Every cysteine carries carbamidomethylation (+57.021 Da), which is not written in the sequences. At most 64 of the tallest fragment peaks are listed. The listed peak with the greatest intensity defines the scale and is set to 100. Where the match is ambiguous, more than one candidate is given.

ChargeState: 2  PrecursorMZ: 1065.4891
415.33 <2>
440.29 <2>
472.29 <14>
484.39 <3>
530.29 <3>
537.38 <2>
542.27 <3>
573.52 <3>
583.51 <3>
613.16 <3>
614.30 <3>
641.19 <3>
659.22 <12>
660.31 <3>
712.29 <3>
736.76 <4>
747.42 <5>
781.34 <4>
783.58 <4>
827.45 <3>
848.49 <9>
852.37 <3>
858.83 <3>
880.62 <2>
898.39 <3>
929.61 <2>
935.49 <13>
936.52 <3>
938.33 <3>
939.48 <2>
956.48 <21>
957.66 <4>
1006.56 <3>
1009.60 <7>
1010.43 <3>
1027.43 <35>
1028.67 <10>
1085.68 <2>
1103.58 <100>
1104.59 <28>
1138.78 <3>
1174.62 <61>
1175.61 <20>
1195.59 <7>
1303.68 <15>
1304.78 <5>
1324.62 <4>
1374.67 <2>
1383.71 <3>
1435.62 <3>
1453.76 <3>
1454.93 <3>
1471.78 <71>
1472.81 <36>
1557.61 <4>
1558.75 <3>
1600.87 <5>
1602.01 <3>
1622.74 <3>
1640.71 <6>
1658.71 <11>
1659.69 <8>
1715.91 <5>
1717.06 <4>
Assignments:
m/z 472.29: y4
m/z 747.42: y7 +SST
m/z 848.49: y8 +T
m/z 935.49: y9 +S
m/z 1006.56: y10 +A
m/z 1103.58: y11 +P
m/z 1174.62: y12 +A
m/z 1303.68: y13 +E
m/z 1374.67: y14 +A
m/z 1471.78: y15 +P
m/z 1600.87: y16 +E
m/z 1715.91: y17 +D
m/z 415.33: b4
m/z 530.29: b5 +D
m/z 659.22: b6 +E
m/z 827.45: b8 +PA
m/z 956.48: b9 +E
m/z 1027.43: b10 +A
m/z 1195.59: b12 +PA
m/z 1383.71: b14 +ST
m/z 1557.61: b16 +SS
m/z 1658.71: b17 +T
m/z 1085.68: y11-H2O
m/z 1453.76: y15-H2O
m/z 641.19: b6-H2O
m/z 938.33: b9-H2O
m/z 1640.71: b17-H2O
m/z 936.52: y9 isotope
m/z 939.48: b9-H2O isotope
m/z 957.66: b9 isotope
m/z 1104.59: y11 isotope
m/z 1175.61: y12 isotope
m/z 1304.78: y13 isotope
m/z 1454.93: y15-H2O isotope
m/z 1472.81: y15 isotope
m/z 1558.75: b16 isotope
m/z 1602.01: y16 isotope
m/z 1659.69: b17 isotope
m/z 1717.06: y17 isotope
Putative peptide: DEVADEPAEAPASTSSTPKVE
Probability correct: 0.99
PTMs: none
Formula: C88H140N22O39
Explained intensity: 86%
Backbone bonds with an ion: 13 of 20
Species: Schizosaccharomyces pombe
Stretches of unproven order: D1-A4, P18-E21

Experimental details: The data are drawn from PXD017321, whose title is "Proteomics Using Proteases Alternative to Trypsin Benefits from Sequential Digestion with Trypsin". Material from Schizosaccharomyces pombe OY26 was analysed. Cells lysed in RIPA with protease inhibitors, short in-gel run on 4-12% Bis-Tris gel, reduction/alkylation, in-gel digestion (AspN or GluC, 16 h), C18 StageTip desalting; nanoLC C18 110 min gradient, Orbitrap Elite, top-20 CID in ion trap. Sample conditions: strain: oy26; material: whole cell lysate; extract: in-gel digest with GluC. The protease here was Glu-C. Fragmentation was carried out by CID, with LTQ Orbitrap Elite as the instrument. The fragment scans are low resolution (about ±0.5 m/z).